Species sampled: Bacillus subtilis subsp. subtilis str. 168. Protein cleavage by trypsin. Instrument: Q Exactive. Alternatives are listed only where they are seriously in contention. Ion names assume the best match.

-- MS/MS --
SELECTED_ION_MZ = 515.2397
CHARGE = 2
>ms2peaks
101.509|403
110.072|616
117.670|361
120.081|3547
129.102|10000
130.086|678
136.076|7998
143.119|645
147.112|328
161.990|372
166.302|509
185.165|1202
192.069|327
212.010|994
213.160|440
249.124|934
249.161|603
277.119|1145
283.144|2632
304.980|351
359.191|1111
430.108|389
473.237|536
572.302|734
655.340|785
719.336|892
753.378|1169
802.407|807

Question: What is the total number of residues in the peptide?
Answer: 8 amino acid residues.

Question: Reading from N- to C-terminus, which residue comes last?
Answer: Lysine, i.e. K.

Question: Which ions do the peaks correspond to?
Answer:
147.112: y1
359.191: y3
473.237: y4
572.302: y5
719.336: y6
129.102: y1-H2O
130.086: y1-NH3
655.340: y6-CH4SO
802.407: y7-CH4SO
283.144: a2
120.081: Imm-F
136.076: Imm-Y

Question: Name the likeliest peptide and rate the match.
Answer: YFM[Oxidation]VNPDK - almost certain